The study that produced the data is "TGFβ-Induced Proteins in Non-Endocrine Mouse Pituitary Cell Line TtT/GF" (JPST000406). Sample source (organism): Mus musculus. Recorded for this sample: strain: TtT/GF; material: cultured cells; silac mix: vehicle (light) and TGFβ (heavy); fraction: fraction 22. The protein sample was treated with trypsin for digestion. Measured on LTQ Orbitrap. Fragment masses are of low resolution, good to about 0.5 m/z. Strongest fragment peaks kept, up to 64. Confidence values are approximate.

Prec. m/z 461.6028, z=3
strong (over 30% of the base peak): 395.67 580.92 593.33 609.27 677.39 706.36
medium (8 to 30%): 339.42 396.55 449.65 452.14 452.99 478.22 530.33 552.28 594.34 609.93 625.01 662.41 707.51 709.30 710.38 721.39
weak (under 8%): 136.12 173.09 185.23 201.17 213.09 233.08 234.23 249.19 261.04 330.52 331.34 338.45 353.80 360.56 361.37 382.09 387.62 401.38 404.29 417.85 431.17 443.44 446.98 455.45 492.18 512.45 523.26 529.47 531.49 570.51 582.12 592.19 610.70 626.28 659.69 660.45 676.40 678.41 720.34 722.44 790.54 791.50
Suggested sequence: R[Label:13C(6)]APFDLFENK[Label:13C(6)]K[Label:13C(6)]
P(correct): 99%
Molecular formula: C45[13C]18H97N17O17 | Calculated monoisotopic mass: 1381.7852 Da | Mass error: +1.0 ppm | Share of listed intensity explained: 47% | From protein: Heat shock protein HSP 90-beta (Hsp90ab1, P11499) | Residues: 338-348 | Taxon: Mus musculus | Neutral mass: 1381.787 Da
Annotation: y3 (401.38), y4 (530.33), y5 (677.39), y5++ (339.42), y6 (790.54), y6++ (395.67), b2 (234.23), b4 (478.22), b5 (593.33), b6 (706.36), b6++ (353.80), y1-NH3 (136.12), y4 isotope (531.49), b5 isotope (594.34), y5 isotope (678.41), b6 isotope (707.51), y6 isotope (791.50)